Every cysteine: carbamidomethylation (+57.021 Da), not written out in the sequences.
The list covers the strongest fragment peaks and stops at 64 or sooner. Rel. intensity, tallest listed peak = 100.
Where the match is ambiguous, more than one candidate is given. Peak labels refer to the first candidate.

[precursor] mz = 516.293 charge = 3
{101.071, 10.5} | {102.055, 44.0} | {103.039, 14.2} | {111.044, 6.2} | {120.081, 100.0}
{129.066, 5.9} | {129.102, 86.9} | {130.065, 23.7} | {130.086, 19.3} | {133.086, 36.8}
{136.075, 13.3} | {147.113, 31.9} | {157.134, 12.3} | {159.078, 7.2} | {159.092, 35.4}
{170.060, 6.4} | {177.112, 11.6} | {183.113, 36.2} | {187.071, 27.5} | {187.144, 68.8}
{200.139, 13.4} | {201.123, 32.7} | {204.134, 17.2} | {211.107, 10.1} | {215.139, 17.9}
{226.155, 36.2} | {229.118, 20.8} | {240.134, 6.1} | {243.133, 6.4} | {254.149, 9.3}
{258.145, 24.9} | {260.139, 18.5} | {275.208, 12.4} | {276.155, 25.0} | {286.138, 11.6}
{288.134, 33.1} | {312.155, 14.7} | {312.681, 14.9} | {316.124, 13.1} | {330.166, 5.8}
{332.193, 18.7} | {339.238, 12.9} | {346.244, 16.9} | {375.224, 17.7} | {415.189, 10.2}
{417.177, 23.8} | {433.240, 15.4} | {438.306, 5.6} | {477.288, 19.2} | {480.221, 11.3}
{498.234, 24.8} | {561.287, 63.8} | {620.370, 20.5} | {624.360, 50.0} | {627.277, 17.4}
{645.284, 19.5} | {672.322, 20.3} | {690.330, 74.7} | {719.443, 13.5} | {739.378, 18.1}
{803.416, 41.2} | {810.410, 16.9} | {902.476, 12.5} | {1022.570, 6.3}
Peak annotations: 147.113 (y1); 275.208 (y2); 346.244 (y3); 477.288 (y4); 624.360 (y5); 312.681 (y5++); 739.378 (y6); 810.410 (y7); 1022.570 (y9); 187.071 (b2); 129.102 (y1-H2O); 130.086 (y1-NH3); 254.149 (b5-H2O++); 620.370 (b6-H2O); 719.443 (b7-H2O); 102.055 (a1); 159.078 (a2); 286.138 (int. VAD); 339.238 (int. IPK); 438.306 (int. PKLV); 120.081 (imm. F)
Proposed sequence: EGIPKLVADFMAKK [secure, 99%]
Modifications: none; Intensity explained: 36%; Protein: All-trans-retinol dehydrogenase [NAD(+)] ADH1B (ADH1B, P00325); Residues: 327-340; Species: Homo sapiens; Neutral mass: 1545.857 Da; Stretches of unproven order: E1-G2, I3-K5, L6-V7

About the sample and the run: In terms of species, the sample is from Homo sapiens. Experimental condition: method: Q Exactive, LC-MS/MS. Protease for the digest: trypsin. Fragmentation = HCD.